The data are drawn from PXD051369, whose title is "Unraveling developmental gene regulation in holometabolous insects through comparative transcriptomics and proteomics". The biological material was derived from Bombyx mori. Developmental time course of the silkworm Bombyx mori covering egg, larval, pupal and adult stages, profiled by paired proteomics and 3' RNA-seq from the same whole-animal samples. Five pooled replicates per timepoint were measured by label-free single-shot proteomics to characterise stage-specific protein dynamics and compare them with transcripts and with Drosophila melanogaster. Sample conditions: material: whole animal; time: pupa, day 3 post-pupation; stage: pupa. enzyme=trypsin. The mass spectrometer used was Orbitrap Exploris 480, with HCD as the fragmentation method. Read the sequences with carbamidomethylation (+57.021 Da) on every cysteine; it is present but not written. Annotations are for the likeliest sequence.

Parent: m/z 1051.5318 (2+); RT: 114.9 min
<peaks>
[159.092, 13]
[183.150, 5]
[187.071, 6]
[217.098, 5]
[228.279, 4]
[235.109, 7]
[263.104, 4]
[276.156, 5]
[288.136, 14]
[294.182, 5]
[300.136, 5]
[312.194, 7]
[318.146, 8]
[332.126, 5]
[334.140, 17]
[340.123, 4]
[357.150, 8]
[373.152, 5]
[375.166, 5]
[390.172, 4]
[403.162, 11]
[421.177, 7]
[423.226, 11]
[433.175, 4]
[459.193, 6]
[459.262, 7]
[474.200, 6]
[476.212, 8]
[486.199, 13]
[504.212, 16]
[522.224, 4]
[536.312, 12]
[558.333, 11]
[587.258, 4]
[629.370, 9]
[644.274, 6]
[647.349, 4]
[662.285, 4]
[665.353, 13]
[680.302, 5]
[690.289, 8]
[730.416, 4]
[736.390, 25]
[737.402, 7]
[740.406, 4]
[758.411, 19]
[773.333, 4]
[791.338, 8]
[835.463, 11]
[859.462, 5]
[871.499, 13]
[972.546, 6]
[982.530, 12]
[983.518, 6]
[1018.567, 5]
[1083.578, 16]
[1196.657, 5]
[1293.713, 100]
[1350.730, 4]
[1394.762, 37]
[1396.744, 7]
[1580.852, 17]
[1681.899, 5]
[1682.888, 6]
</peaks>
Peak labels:
y2 +EK 276.156
y3 +F 423.226
y4 +L 536.312
y5 +E 665.353
y6 +A 736.390
y7 +V 835.463
y8 +F 982.530
y9 +T 1083.578
y10 +L 1196.657
y11 +P 1293.713
y11²⁺ 647.349
y12 +T 1394.762
y13 +W 1580.852
y14 +T 1681.899
b2 +AD 187.071
b3 +F 334.140
b4 +S 421.177
b5 +T 522.224
b4-H2O 403.162
b5-H2O 504.212
b6-H2O 690.289
b7-H2O 791.338
internal FS-H2O 217.098
internal FS 235.109
internal DF 263.104
internal TW 288.136
internal TPL-H2O 294.182
internal TPL 312.194
internal STW 375.166
internal PLTF 459.262
internal PLTFV 558.333
internal PLTFVA 629.370
immonium W 159.092
y14 M+1 1682.888
Proposed sequence: ADFSTWTPLTFVAELFEK, 0.99
Elemental formula: C101H144N20O29
Precursor error: +3.9 ppm
Bond coverage: 15 of 17
Protein match: Dihydropteridine reductase (101742526, A0A8R2M6A5)
Protein positions: 189-206
Species: Bombyx mori
Order not fixed by the main ion series: A1-D2, E17-K18